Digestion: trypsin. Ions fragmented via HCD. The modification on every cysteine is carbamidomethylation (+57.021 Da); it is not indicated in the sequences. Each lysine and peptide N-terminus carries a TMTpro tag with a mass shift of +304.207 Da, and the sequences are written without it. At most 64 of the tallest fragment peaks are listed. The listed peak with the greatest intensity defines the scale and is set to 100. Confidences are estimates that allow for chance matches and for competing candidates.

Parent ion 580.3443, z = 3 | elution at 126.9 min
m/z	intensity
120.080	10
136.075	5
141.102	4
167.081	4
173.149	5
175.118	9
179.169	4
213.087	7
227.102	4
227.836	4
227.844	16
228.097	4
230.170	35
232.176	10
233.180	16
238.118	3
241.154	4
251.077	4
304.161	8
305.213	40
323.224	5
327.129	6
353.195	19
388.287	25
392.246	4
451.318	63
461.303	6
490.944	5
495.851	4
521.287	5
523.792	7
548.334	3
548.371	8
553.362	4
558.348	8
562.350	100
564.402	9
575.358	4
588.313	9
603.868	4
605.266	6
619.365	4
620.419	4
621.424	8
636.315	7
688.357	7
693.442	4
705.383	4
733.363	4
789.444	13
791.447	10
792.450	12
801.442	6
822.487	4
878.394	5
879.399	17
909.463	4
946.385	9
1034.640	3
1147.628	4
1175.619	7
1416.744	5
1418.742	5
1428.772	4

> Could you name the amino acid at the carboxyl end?
Lysine, written K.

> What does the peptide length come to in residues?
Length: 9 residues.

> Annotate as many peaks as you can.
y1+ = 451.318; y2+ = 564.402; y3+ = 693.442; y4+ = 822.487; y6+ = 1034.640; b3+ = 705.383; b3++ = 353.195; b6++ = 523.792; b7+ = 1175.619; b7++ = 588.313; b3-NH3+ = 688.357; b4-NH3+ = 801.442; a7+ = 1147.628; cleaved tag = 305.213

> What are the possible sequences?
{"REDLVEEIK": "99%"}

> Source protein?
Histidine--tRNA ligase, cytoplasmic (HARS1, P12081), residues 491 to 499.

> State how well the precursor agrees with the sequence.
The error is -0.6 ppm relative to the theoretical m/z of 580.3447.